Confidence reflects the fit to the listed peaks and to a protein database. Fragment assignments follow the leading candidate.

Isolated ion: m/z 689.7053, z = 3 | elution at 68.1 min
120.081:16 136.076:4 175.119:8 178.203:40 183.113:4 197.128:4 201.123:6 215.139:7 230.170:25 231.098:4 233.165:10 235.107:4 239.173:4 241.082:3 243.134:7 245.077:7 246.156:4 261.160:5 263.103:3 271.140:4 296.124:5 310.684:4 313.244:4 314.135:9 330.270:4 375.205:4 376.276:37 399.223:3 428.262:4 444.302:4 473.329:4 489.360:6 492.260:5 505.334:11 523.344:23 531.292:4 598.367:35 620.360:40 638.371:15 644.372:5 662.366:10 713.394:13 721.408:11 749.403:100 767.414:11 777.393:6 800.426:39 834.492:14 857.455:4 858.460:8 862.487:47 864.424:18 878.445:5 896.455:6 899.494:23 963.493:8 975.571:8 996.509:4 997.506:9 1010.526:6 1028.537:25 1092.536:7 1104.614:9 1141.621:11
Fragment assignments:
Imm-F: 120.081
y1: 175.119
cleaved tag: 230.170
y2: 246.156
b3(2+): 310.684
a1: 330.270
b4(2+): 375.205
y4-64: 428.262
y4: 492.260
b2: 505.334
y6-64: 598.367
b3: 620.360
y6: 662.366
y7-64: 713.394
a4: 721.408
b4: 749.403
y7: 777.393
y8-64: 800.426
a5: 834.492
b5: 862.487
y8: 864.424
y9-64: 899.494
y9: 963.493
b6: 975.571
y10-64: 1028.537
y10: 1092.536
b7: 1104.614
y11-64: 1141.621
Leading candidate: K(+229.16)FDEILEVSDGIM(+15.99)VAR (confident)
Modified residues: a TMT 6/10/11-plex tag on K1 and oxidation on M13
Formula: C88[13C]4H152N21[15N]O29S
Theoretical neutral mass: 2066.0921 Da
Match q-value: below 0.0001
Taxon: Mus musculus

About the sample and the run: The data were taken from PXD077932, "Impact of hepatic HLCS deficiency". Organism of origin: Mus musculus. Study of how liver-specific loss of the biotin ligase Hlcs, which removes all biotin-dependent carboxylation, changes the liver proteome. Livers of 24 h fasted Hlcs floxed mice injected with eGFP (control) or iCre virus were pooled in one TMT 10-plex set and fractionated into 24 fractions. Sample details: run type: fraction series; material: liver; genotype: Hlcs floxed; time: 24 h fasted; tmt mix: eGFP-injected control and iCre-injected Hlcs liver knockout; fraction: 14. Digestion enzyme: trypsin. MS2 spectra: HCD, acquired on Orbitrap Fusion Lumos.